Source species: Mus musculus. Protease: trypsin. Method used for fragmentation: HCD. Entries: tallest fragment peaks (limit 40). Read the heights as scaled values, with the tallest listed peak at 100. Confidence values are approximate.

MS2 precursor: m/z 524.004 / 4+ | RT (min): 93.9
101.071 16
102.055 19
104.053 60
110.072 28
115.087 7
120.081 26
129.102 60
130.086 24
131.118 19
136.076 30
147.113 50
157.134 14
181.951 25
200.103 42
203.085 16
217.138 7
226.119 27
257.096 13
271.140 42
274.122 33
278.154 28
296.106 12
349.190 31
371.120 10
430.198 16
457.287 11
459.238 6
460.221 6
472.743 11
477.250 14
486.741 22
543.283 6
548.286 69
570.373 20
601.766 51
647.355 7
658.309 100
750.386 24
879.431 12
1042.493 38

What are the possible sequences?
IC(cam)YEHRLIDDMVAQAMK - 99%

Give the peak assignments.
y1+ 147.113, y2+ 278.154, y3+ 349.190, y4+ 477.250, y5+ 548.286, y6+ 647.355, b2+ 274.122, b6++ 430.198, b7++ 486.741, b8++ 543.283, b10++ 658.309, y1-H2O+ 129.102, y1-NH3+ 130.086, y4-H2O+ 459.238, y4-NH3+ 460.221, internal AQ 200.103, internal AM 203.085, internal AQA 271.140, immonium Q 101.071, immonium E 102.055, immonium M 104.053, immonium H 110.072, immonium Y 136.076